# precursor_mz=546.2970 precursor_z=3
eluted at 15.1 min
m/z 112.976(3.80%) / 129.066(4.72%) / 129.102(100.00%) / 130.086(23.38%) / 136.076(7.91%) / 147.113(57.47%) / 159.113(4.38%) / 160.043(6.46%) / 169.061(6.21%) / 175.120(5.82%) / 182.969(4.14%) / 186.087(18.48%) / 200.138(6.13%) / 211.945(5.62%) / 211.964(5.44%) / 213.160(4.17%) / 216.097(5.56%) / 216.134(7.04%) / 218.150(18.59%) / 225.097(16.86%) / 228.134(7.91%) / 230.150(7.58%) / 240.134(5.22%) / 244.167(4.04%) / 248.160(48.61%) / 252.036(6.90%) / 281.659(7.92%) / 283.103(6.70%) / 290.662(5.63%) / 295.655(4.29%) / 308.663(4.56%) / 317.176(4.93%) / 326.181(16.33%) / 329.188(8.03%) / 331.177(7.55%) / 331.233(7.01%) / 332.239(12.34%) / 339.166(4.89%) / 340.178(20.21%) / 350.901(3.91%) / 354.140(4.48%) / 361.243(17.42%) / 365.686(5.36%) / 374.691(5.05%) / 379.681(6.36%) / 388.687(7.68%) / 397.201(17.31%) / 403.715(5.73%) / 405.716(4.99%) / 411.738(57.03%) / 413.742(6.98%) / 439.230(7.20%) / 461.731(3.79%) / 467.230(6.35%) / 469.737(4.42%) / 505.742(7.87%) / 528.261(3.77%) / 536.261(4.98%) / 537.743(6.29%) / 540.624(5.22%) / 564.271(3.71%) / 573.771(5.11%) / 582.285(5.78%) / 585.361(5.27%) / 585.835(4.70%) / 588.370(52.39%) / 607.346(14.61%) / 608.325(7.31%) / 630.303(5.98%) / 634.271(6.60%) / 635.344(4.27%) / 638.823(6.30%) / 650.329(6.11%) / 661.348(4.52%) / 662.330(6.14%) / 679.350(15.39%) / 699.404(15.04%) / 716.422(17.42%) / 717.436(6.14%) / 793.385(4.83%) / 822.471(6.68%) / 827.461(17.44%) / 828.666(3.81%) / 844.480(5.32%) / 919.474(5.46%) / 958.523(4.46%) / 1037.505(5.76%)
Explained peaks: {"147.113": "y(1)", "248.160": "y(2)", "361.243": "y(3)", "588.370": "y(6)", "716.422": "y(7)", "844.480": "y(8)", "958.523": "y(9)", "225.097": "b(2)", "679.350": "b(7)", "340.178": "b(7)++", "793.385": "b(8)", "397.201": "b(8)++", "582.285": "b(12)++", "638.823": "b(13)++", "129.102": "y(1)-H2O", "130.086": "y(1)-NH3", "230.150": "y(2)-H2O", "699.404": "y(7)-NH3", "827.461": "y(8)-NH3", "413.742": "y(8)-H2O++", "295.655": "b(6)-H2O++", "661.348": "b(7)-H2O", "662.330": "b(7)-NH3", "331.177": "b(7)-H2O++", "388.687": "b(8)-NH3++", "573.771": "b(12)-NH3++", "630.303": "b(13)-NH3++", "540.624": "p-NH3+++", "186.087": "internal AN", "216.134": "internal SK", "228.134": "internal GGI"}
Proposed peptides:
1. HSKPSAANQQGGIITK - 0.99
PTMs: none | Molecular formula: C69H117N23O23 | Precursor mass error: -0.1 ppm | Backbone bonds with an ion: 9 of 15 | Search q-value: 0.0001 | Order taken from the database: H1-S2, K3-A7

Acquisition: Proteins co-extracted from frozen feces (Qiagen AllPrep, APP buffer precipitation); 1 µg run into one SDS gel band, in-gel reduction, alkylation and trypsin digestion; nanoLC-MS/MS with a 120 min gradient on a Q Exactive HF, data-dependent top-10. Recorded for this sample: organism: human gut metagenome; material: feces; clinical group: healthy; extract: protein fraction from sequential DNA/RNA/protein extraction, in-gel tryptic digest. Proteolysis: trypsin. Instrument used: Q Exactive HF.